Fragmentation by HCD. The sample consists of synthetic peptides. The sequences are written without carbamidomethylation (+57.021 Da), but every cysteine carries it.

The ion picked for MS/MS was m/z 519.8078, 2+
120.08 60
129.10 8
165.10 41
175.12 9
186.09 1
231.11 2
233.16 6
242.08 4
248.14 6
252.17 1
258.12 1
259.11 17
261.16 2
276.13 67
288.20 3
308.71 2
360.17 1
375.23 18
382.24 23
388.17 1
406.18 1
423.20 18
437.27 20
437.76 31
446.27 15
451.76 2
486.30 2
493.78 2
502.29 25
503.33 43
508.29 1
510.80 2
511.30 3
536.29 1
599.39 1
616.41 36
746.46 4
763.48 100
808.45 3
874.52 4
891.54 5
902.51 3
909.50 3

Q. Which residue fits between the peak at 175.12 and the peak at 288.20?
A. Difference 113.08, in line with leucine or isoleucine (L/I) (residue mass 113.08).

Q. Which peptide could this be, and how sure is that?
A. FQFIKSLR (almost certain)

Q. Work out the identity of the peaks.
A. 763.48 (y(6)), 276.13 (b(2)), 120.08 (imm. F), 503.33 (y(4)), 616.41 (y(5)), 437.76 (y(7)-NH3(2+)), 382.24 (y(6)(2+)), 437.27 (y(7)-H2O(2+)), 375.23 (y(3)), 423.20 (b(3)), 259.11 (b(2)-NH3), 446.27 (y(7)(2+)), 175.12 (y(1)), 233.16 (FI-CO internal), 248.14 (a(2)), 891.54 (y(7)), 746.46 (y(6)-NH3), 874.52 (y(7)-NH3), 511.30 (precursor-NH3(2+)), 288.20 (y(2)), 510.80 (precursor-H2O(2+)), 486.30 (y(4)-NH3), 308.71 (y(5)(2+)), 261.16 (FI internal), 252.17 (y(4)(2+)), 599.39 (y(5)-NH3), 508.29 (a(4)), 406.18 (b(3)-NH3), 536.29 (b(4)), 258.12 (b(2)-H2O)

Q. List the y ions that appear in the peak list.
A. y1, y2, y3, y4, y5, y6 and y7.

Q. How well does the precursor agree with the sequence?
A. The mass error is -1.1 ppm, as the calculated m/z is 519.8084.

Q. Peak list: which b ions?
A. b2, b3 and b4.